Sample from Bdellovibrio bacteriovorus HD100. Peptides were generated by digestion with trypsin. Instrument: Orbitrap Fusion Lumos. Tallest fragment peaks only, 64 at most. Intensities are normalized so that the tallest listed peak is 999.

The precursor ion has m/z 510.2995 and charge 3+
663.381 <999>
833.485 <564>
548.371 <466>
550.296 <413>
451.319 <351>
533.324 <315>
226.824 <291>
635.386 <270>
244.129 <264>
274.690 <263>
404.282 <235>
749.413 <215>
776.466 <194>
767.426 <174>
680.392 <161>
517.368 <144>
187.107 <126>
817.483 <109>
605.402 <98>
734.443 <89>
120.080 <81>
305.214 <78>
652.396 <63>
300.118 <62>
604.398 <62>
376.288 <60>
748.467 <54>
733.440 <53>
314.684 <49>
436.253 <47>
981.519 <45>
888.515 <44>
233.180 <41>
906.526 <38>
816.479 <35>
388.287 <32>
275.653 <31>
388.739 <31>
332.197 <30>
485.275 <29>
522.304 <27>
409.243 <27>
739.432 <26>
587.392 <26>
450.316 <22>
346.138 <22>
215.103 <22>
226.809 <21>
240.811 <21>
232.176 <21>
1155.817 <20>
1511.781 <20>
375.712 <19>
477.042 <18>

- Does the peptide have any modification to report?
  Yes, it is modified: a TMTpro tag on the N-terminus and a TMTpro tag on K8.

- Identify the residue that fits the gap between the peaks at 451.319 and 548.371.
  The distance between the peaks is 97.052, which fits the residue mass of proline (P), 97.053.

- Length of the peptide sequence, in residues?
  It contains 8 residues.

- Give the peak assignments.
  m/z 451.319: y_1 +K[+304.2071]
m/z 548.371: y_2 +P
m/z 274.690: y_2++
m/z 404.282: b_1 +[+304.2071]-V
m/z 533.324: b_2 +E
m/z 680.392: b_3 +F
m/z 767.426: b_4 +S
m/z 981.519: b_6 +VD
m/z 749.413: b_4-H2O
m/z 376.288: a_1
m/z 652.396: a_3
m/z 739.432: a_4
m/z 120.080: imm F
m/z 305.214: intact tag

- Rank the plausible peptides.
  [+304.2071]-VEFSVDPK[+304.2071]
Chance of being right: 99%

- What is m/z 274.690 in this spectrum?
  m/z 274.690 is identified as y_2++, representing the last 2 residues (PK), charge 2+.

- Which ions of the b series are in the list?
  b1, b2, b3, b4 and b6.